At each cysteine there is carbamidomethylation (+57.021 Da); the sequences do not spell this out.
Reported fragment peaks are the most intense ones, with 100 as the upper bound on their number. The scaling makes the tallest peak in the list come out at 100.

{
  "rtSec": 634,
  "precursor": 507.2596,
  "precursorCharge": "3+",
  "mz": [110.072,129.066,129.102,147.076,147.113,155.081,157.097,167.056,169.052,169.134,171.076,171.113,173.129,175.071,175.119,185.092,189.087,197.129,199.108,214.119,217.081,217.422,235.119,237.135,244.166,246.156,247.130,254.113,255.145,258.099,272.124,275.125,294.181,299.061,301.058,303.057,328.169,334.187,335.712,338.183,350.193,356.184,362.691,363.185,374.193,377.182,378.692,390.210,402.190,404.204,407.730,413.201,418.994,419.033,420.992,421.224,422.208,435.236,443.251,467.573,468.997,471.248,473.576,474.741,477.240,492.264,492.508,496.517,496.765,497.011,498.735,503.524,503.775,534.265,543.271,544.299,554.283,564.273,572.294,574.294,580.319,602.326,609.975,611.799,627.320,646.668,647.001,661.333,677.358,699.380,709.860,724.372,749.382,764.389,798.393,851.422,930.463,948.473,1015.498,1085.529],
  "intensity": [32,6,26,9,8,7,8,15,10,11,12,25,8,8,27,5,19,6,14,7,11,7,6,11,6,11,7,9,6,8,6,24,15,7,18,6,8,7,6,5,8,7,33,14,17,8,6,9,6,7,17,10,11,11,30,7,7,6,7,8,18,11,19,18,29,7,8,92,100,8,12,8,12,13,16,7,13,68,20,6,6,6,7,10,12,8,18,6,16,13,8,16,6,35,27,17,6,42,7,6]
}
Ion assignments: y1 +R at 175.119, y3 +SQ at 390.210, y4 +S at 477.240, y5 +S at 564.273, y6 +L at 677.358, y7 +S at 764.389, y8 +S at 851.422, y9 +P at 948.473, y9++ at 474.741, y10 +H at 1085.529, y10++ at 543.271, y11++ +H at 611.799, y12++ +V at 661.333, y13++ +P at 709.860, y13+++ at 473.576, b2 +TP at 199.108, b4 +VH at 435.236, b5 +H at 572.294, b7++ +PS at 378.692, b8++ +S at 422.208, y9-H2O at 930.463, y10-H2O++ at 534.265, b5-H2O at 554.283, b8-H2O++ at 413.201, a2 at 171.113, a5 at 544.299, int PSS-H2O at 254.113, int PSS at 272.124, int PVH at 334.187, int VHH at 374.193, int PVHH at 471.248, H immonium at 110.072
Leading candidate: TPVHHPSSLSSSQR
Confidence: 99%
Alternatives: none close
Molecular formula: C63H102N22O22
Monoisotopic mass: 1518.7539 Da
Precursor error: +2.0 ppm
Intensity explained: 37%
Cleavages seen: 12 of 13
Order taken from the database: S12-Q13

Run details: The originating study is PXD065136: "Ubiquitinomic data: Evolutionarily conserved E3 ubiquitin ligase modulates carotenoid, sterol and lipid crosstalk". Sample source (organism): Phaffia rhodozyma. Conditions of this sample: strain: CBS 6938; material: cells; time: 12 h culture; extract: K-ε-GG ubiquitin remnant peptide enrichment. Digested with trypsin. Setup: Q Exactive HF-X, HCD.